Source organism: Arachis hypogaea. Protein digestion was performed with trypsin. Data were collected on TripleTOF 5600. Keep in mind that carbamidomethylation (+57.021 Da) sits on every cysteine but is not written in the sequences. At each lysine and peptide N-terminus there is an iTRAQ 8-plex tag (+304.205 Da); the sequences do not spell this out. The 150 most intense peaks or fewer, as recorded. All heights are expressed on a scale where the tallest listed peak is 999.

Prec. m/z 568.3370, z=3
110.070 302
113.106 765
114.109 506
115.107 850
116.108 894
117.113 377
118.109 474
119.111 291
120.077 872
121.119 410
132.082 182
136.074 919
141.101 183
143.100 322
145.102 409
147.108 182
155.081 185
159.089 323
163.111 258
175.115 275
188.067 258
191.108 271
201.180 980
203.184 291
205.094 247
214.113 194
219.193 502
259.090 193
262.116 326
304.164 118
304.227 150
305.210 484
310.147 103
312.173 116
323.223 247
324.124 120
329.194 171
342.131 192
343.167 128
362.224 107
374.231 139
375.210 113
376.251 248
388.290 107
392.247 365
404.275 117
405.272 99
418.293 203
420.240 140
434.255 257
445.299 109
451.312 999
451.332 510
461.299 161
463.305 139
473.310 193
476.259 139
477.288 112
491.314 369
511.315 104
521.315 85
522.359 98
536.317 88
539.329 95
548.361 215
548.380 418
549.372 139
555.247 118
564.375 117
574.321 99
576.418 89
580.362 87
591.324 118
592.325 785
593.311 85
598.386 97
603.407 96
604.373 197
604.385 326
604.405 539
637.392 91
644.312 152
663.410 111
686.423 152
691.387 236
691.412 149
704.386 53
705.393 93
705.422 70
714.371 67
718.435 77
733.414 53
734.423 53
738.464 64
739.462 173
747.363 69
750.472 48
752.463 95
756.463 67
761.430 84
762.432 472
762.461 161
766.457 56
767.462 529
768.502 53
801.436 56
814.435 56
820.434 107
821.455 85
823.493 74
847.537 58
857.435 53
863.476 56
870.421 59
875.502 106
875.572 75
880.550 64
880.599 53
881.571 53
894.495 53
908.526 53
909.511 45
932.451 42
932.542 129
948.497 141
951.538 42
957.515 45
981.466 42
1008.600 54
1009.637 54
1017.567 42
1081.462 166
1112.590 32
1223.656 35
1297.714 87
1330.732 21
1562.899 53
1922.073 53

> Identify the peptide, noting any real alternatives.
SVLYIAGFPK
Estimated confidence: 0.99

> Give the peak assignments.
451.312 y1 | 136.074 Y immonium | 116.108 tag reporter | 115.107 tag reporter | 113.106 tag reporter | 604.405 b3 | 767.462 b4 | 114.109 tag reporter | 118.109 tag reporter | 548.380 y2 | 121.119 tag reporter | 117.113 tag reporter | 491.314 b2 | 392.247 b1 | 119.111 tag reporter | 473.310 b2-H2O | 752.463 y4 | 823.493 y5 | 880.550 b5 | 1008.600 b7